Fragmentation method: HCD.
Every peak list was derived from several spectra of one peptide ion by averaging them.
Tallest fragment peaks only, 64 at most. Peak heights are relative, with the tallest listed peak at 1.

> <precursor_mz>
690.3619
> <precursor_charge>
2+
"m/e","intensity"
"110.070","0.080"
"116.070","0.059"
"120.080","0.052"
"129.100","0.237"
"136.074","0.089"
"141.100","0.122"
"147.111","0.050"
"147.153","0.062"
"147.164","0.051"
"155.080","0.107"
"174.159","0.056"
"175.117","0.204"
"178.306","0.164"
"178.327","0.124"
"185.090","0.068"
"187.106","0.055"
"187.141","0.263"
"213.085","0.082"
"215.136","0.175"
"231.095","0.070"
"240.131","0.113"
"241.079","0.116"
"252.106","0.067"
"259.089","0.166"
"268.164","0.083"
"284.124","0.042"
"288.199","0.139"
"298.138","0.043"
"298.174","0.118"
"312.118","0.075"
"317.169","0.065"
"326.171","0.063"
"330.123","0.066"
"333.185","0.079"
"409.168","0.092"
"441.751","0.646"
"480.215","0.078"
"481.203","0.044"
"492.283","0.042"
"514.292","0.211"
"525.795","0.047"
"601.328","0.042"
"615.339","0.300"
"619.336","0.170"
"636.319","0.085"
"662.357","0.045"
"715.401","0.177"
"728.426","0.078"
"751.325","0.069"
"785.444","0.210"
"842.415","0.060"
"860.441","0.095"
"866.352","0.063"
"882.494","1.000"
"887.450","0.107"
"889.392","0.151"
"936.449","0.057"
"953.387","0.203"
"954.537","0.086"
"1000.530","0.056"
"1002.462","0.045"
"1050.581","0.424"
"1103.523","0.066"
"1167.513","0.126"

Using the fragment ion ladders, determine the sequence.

The 2+ precursor ion, m/z 690.3619, has neutral mass 1378.709 Da.

In the y series, reading runs from the C-terminus and begins at water plus a proton (19.018):
y1 175.117: +156.099 = R
y2 288.199: +113.082 = L/I
y4 514.292: +226.093 = possibly E + P
y5 615.339: +101.047 = T
y6 728.426: +113.087 = L/I
y7 785.444: +57.018 = G
y8 882.494: +97.050 = P
y10 1050.581: +168.087 = possibly A + P
Subtracting the last y ion from MH+: 329.14 = an open gap

The b-ion series, read from the N-terminus, with a start of 1.007 (one proton):
b2 259.089: +258.082 = a gap consistent with E + E
b3 330.123: +71.034 = A

Reading, N- to C-terminus: [258.082]A[168.087]PGLT[226.093]LR (unresolved stretches are given as masses). Leu and Ile weigh the same, so both are written L.

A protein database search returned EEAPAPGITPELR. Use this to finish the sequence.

EE accounts for the 258.082 gap (calc. 258.085).
PA accounts for the 168.087 gap (calc. 168.090).
PE accounts for the 226.093 gap (calc. 226.095).
The whole peptide comes to 1378.709 Da, against 1378.709 measured.

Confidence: 99%
Explained peaks:
175.12: y1
288.20: y2
514.29: y4
615.34: y5
728.43: y6
785.44: y7
882.49: y8
441.75: y8^2
1050.58: y10
525.80: y10^2
259.09: b2
330.12: b3
241.08: b2-18
312.12: b3-18
409.17: b4-18
231.10: a2
155.08: int. PG
187.14: int. IT-28
215.14: int. IT
240.13: int. APA
268.16: int. PGI
298.14: int. EAP